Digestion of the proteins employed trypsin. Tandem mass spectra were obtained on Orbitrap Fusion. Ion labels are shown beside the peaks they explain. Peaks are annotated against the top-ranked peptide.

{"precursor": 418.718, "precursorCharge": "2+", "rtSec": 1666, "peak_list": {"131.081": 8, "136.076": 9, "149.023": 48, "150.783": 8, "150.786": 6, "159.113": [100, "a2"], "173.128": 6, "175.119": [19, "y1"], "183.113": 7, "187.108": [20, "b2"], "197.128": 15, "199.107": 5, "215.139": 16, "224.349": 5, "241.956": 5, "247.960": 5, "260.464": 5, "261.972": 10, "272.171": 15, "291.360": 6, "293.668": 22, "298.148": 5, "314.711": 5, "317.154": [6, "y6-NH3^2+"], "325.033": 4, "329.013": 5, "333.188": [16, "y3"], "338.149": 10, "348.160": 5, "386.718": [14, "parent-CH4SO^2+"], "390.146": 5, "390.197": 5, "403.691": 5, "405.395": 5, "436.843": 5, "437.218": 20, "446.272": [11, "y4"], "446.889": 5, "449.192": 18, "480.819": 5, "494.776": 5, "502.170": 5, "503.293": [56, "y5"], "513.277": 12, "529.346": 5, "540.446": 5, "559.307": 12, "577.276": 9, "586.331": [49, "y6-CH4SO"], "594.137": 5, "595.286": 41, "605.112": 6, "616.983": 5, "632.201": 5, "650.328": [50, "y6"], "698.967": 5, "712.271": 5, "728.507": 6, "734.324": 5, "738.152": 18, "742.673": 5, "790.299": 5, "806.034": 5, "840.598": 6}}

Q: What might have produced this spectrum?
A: SVM[Oxidation]GLSAR
Probability correct: 99%

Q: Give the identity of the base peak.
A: Ion: a2. m/z: 159.113. Corresponds to the first 2 residues (SV), charge 1+, minus CO.